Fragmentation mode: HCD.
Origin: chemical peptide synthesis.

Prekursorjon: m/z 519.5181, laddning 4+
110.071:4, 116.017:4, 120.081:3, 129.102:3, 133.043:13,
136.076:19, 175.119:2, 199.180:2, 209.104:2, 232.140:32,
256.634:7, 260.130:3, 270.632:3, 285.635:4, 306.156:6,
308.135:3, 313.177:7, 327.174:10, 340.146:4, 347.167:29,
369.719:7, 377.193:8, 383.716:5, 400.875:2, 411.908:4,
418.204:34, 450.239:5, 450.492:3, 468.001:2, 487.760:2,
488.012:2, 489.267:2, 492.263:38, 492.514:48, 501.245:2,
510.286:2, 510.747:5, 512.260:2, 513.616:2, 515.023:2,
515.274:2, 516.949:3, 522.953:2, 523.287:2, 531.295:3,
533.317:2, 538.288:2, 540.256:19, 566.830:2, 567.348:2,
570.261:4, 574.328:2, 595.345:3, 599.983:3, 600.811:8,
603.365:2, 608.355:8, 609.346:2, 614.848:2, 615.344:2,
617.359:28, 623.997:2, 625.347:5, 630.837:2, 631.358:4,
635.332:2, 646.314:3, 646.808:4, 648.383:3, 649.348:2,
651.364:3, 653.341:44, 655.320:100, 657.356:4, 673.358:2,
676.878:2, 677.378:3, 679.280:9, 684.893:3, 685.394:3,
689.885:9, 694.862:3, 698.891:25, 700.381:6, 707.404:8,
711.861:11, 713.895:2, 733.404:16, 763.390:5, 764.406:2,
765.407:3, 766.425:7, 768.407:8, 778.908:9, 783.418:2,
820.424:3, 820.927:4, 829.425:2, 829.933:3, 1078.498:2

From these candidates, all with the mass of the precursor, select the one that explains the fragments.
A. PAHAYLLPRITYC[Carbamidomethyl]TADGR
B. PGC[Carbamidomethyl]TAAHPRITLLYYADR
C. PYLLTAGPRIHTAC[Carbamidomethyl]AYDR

PAHAYLLPRITYC[Carbamidomethyl]TADGR, labeled A. The b and y ions that match come to 24 for A, 1 for B and 1 for C.

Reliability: very strong, 99%
Matched peaks: 110.071 immonium H, 133.043 immonium C(cam), 136.076 immonium Y, 175.119 y1+, 209.104 internal-AH, 232.140 y2+, 260.130 y5++, 270.632 b5++, 306.156 b3+, 327.174 b6++, 340.146 y6++, 347.167 y3+, 377.193 b4+, 383.716 b7++, 411.908 b11+++, 418.204 y4+, 501.245 y5-H2O+, 512.260 a5+, 540.256 b5+, 566.830 b10++, 608.355 b11-H2O++, 617.359 b11++, 625.347 a6+, 631.358 internal-PRITY, 635.332 b6-H2O+, 646.314 y11-H2O++, 646.808 y11-NH3++, 653.341 b6+, 655.320 y11++, 679.280 y6+, 689.885 b12-H2O++, 698.891 b12++, 711.861 y12++, 766.425 b7+, 768.407 y13++, 778.908 b13++, 820.424 b14-H2O++, 820.927 b14-H2O++ M+1, 829.425 b14++, 829.933 b14++ M+1